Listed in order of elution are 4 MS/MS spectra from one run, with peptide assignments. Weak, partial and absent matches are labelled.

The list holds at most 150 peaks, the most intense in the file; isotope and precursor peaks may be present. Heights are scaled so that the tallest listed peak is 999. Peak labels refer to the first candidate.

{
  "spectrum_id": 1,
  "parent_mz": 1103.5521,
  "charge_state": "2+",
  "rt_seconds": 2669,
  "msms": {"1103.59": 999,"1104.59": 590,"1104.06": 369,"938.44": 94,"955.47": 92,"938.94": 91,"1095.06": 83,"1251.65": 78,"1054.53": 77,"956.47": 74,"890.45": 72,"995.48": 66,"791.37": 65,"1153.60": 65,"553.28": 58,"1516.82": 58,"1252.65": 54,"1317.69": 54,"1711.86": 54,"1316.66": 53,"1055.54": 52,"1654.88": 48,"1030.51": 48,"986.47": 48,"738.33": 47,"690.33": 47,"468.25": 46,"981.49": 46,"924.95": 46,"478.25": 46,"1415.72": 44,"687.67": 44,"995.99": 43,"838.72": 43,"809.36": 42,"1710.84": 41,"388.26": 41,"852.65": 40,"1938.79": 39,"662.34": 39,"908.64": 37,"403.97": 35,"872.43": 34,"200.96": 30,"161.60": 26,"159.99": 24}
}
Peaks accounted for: y4 at 388.26, y9 at 955.47, y10 at 1054.53, y11 at 1153.60, y12 at 1316.66, y13 at 1415.72, y16 at 1710.84, b6 at 553.28, b7 at 690.33, b8 at 791.37, b9 at 890.45, b12 at 1251.65, b18²⁺ at 938.44, b20²⁺ at 1030.51, b5-H2O at 478.25, b9-H2O at 872.43, precursor-NH3²⁺ at 1095.06, b18²⁺ isotope at 938.94, y10 isotope at 1055.54, b12 isotope at 1252.65, y16 isotope at 1711.86
Potential peptides:
1. TGISHGHTVYVVHD[Dehydrated]GFEGLAK, probability 0.75
2. TGISHGHTVYVVHDGFE[Dehydrated]GLAK, probability 0.10
Localization is not certain.
Protein's organism: Homo sapiens | Measured neutral mass: 2205.090 Da

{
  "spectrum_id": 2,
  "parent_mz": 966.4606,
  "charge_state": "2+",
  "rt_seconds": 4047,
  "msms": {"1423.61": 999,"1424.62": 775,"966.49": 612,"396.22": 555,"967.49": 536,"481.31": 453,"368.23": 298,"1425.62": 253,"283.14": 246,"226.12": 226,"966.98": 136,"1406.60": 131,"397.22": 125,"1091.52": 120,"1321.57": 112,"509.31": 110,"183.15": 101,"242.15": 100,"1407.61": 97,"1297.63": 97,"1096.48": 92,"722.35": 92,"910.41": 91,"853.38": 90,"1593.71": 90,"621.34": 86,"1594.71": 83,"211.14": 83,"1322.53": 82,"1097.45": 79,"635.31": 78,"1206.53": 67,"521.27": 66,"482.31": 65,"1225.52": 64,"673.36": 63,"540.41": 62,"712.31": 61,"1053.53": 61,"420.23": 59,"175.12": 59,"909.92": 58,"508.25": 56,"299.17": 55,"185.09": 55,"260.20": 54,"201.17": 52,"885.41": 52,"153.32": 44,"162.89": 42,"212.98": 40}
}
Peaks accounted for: y2 at 260.20, y3 at 420.23, y4 at 521.27, y5 at 635.31, y6 at 722.35, y7 at 853.38, y9 at 1096.48, y12 at 1423.61, y12²⁺ at 712.31, y14 at 1593.71, y16²⁺ at 909.92, b2 at 211.14, b4 at 396.22, b5 at 509.31, y12-NH3 at 1406.60, a2 at 183.15, a4 at 368.23, a5 at 481.31, int(P[Oxidation]A) at 185.09, int(PQ) at 226.12, int(PQG) at 283.14, int(QGL) at 299.17, b4 isotope at 397.22, a5 isotope at 482.31, y12-NH3 isotope at 1407.61, y12 isotope at 1424.62, y12 2nd isotope at 1425.62, y14 isotope at 1594.71
Potential peptides:
1. LPQGLP[Oxidation]AE[Methyl]ENMSNTC[Carbamidomethyl]LK, probability 0.75
2. LPQGLPAE[Methyl]ENM[Oxidation]SNTC[Carbamidomethyl]LK, probability 0.05
3. LPQGLPAEE[Methyl]NM[Oxidation]SNTC[Carbamidomethyl]LK, probability 0.05
Localization is not certain.
Protein's organism: Homo sapiens | Measured neutral mass: 1930.907 Da

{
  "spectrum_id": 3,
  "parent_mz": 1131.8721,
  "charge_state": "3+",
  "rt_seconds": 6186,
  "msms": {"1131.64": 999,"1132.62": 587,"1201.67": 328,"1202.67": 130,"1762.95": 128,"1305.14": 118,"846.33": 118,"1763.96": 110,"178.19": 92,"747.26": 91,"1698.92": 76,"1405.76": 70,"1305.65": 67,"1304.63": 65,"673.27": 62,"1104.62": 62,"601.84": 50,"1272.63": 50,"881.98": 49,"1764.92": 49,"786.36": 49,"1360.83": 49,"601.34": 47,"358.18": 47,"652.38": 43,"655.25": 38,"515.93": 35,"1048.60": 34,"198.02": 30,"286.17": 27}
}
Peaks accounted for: y6 at 652.38, y11 at 1104.62, y12 at 1201.67, y12²⁺ at 601.34, y14 at 1405.76, y17 at 1762.95, y17²⁺ at 881.98, y25²⁺ at 1304.63, b8 at 673.27, b9 at 786.36, y25-CH4SO²⁺ at 1272.63, int(PLM[Oxidation]) at 358.18, y12 isotope at 1202.67, y25²⁺ isotope at 1305.14, y17 isotope at 1763.96
Potential peptides:
1. ATEGGGEALPSGSEC[Carbamidomethyl]EVPLM[Oxidation]GFPGPGLQSPLHAK, probability 0.55
2. ATEGGGEALPSGSEC[Carbamidomethyl]EVP[Oxidation]LMGFPGPGLQSPLHAK, probability 0.05
Localization is not certain.
Measured neutral mass: 3392.594 Da

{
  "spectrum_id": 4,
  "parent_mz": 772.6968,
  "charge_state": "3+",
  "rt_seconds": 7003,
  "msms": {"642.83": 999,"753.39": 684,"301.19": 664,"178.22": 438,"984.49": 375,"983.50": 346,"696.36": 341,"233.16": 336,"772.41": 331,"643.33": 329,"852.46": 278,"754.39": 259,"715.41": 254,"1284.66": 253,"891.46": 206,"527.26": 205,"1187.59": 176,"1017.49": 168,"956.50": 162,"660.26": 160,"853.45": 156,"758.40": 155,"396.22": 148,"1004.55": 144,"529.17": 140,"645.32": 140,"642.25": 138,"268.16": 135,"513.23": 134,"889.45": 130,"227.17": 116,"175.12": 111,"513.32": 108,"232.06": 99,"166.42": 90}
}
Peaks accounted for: y1 at 175.12, y6 at 696.36, y7 at 753.39, y8 at 852.46, y9 at 983.50, y12 at 1284.66, y12²⁺ at 642.83, b6 at 660.26, b5-H2O at 529.17, b6-H2O at 642.25, y12²⁺ isotope at 643.33, y7 isotope at 754.39, y8 isotope at 853.45
Potential peptides:
1. EGC[Carbamidomethyl]EAIVDTGTSLMVGPVD[Dehydrated]EVR, probability 0.30
2. EGC[Carbamidomethyl]EAIVDTGTSLMVGPVDE[Dehydrated]VR, probability 0.05
Localization is not certain.
Measured neutral mass: 2315.069 Da

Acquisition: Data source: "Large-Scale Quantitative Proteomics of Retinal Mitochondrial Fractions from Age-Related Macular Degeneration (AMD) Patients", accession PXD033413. Taxonomy: Homo sapiens. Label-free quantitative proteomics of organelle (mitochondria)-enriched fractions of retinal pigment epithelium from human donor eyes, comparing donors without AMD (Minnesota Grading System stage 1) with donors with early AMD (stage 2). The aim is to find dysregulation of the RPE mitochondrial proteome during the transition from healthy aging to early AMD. For digestion, trypsin was used. The instrument in this experiment was Orbitrap Fusion Lumos.